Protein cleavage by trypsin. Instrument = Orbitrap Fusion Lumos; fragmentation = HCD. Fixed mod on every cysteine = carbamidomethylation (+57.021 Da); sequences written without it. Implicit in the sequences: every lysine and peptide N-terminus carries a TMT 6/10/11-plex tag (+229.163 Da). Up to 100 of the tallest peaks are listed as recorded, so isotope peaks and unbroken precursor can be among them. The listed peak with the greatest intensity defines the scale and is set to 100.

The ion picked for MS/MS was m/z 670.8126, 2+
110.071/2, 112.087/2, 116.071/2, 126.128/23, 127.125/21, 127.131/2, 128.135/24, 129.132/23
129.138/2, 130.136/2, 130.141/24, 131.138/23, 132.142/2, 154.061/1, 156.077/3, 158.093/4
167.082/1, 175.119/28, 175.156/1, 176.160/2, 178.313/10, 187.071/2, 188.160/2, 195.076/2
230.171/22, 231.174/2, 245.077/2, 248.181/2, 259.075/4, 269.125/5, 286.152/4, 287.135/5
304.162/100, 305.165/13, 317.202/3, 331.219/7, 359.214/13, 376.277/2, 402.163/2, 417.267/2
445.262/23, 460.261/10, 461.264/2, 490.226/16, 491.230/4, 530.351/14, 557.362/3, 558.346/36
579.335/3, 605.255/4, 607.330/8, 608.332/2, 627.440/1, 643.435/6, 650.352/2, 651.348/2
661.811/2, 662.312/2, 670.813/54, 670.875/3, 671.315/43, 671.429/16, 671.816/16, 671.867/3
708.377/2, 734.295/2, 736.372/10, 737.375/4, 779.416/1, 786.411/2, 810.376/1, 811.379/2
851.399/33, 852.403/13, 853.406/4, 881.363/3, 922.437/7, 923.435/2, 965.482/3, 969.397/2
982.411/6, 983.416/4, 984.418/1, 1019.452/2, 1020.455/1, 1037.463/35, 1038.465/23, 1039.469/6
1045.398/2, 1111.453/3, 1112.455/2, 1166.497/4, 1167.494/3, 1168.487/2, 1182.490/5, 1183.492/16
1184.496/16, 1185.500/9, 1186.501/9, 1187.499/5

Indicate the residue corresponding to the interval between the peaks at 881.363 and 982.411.
The peaks are 101.048 apart, matching threonine (T) with residue mass 101.048.

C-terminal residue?
Arginine, written R.

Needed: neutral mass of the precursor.
1339.611 Da. Working: subtract the proton mass 1.00728 from the m/z, then multiply by 2.

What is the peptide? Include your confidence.
ETFEDADER
Estimated confidence: very strong, 99%

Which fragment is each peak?
304.162 y2, 670.813 parent++, 671.315 parent++ 13C, 1037.463 b7, 851.399 b5, 175.119 y1, 128.135 reporter, 130.141 reporter, 129.132 reporter, 131.138 reporter, 1038.465 b7 13C, 126.128 reporter, 230.171 whole tag, 127.125 reporter, 671.816 parent++ 13C2, 490.226 y4, 359.214 b1, 852.403 b5 13C, 305.165 y2 13C, 460.261 b2, 736.372 b4, 607.330 b3, 922.437 b6, 331.219 a1, 982.411 y8, 1039.469 b7 13C2, 287.135 y2-NH3, 491.230 y4 13C, 158.093 y1-NH3, 286.152 y2-H2O, 737.375 b4 13C, 605.255 y5, 1166.497 b8, 853.406 b5 13C2, 983.416 y8 13C, 1167.494 b8 13C, 579.335 a3, 881.363 y7, 608.332 b3 13C, 231.174 whole tag 13C, 923.435 b6 13C, 662.312 parent-H2O++ 13C, 1019.452 b7-H2O, 127.131 reporter, 708.377 a4, 245.077 ED internal, 661.811 parent-H2O++, 112.087 R-NH3 immonium, 461.264 b2 13C, 129.138 reporter, 1168.487 b8 13C2, 187.071 DA internal, 130.136 reporter, 402.163 y3-NH3, 734.295 y6, 132.142 reporter 13C, 1020.455 b7-H2O 13C, 984.418 y8 13C2

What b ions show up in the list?
b1, b2, b3, b4, b5, b6, b7 and b8.